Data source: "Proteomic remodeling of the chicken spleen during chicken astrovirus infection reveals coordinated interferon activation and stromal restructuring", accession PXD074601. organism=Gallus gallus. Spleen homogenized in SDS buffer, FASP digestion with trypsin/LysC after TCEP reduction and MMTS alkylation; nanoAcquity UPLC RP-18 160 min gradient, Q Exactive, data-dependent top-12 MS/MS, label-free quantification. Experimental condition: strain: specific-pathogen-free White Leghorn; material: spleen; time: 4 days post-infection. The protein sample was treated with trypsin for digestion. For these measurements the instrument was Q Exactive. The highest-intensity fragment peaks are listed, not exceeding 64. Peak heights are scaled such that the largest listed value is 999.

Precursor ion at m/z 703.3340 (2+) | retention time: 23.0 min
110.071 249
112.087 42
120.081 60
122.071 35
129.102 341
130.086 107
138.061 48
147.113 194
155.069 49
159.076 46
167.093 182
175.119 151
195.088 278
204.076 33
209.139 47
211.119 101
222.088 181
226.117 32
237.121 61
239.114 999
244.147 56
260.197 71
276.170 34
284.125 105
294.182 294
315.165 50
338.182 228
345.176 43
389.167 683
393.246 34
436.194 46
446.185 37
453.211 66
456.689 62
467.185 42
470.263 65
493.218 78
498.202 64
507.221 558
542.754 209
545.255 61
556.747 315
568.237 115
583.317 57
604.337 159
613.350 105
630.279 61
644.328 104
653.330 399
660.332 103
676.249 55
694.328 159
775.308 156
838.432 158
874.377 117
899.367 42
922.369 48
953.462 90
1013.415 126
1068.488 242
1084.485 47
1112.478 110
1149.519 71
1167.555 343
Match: THVDDHGHNVFK
Match probability: 0.99
Formula: C61H88N20O19
Calculated mass: 1404.6535 Da
Taxon: Gallus gallus
Stretches of unproven order: T1-H2, H6-N9
Explained peaks:
147.113 → y1
294.182 → y2
393.246 → y3
838.432 → y7
953.462 → y8
1068.488 → y9
1167.555 → y10
239.114 → b2
338.182 → b3
453.211 → b4
568.237 → b5
1013.415 → b9
1112.478 → b10
556.747 → b10²⁺
630.279 → b11²⁺
129.102 → y1-H2O
130.086 → y1-NH3
276.170 → y2-H2O
211.119 → a2
694.328 → prec-H2O²⁺
167.093 → HG-CO internal
195.088 → HG internal
110.071 → Imm-H
120.081 → Imm-F